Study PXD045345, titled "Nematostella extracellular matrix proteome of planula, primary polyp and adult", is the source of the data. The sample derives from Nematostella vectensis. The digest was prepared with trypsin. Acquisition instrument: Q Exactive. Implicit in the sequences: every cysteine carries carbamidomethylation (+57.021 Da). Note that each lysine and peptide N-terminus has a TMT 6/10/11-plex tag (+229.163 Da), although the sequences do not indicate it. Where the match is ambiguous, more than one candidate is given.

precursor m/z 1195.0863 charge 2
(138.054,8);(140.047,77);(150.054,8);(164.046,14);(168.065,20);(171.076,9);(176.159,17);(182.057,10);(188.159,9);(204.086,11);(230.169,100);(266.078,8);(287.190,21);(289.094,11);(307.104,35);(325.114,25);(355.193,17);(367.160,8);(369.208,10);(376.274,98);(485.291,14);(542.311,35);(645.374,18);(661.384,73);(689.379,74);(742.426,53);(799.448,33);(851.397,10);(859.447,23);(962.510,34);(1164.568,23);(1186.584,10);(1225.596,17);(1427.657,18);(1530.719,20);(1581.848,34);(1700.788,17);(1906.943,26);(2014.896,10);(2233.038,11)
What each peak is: 376.274 y1, 645.374 y4, 742.426 y5, 799.448 y6, 962.510 y7, 1164.568 y9, 1530.719 y13, 1700.788 y15, 287.190 b1, 485.291 b3, 542.311 b4, 689.379 b5, 859.447 b7, 1225.596 b11, 1427.657 b13, 661.384 a5, 171.076 internal P[Oxidation]G, 367.160 internal PPGD, 230.169 whole tag
Rank 1: GPTGFP[Oxidation]GPPGDSDYGPPGDK
Certainty: fair
Precursor neutral mass: 2388.158 Da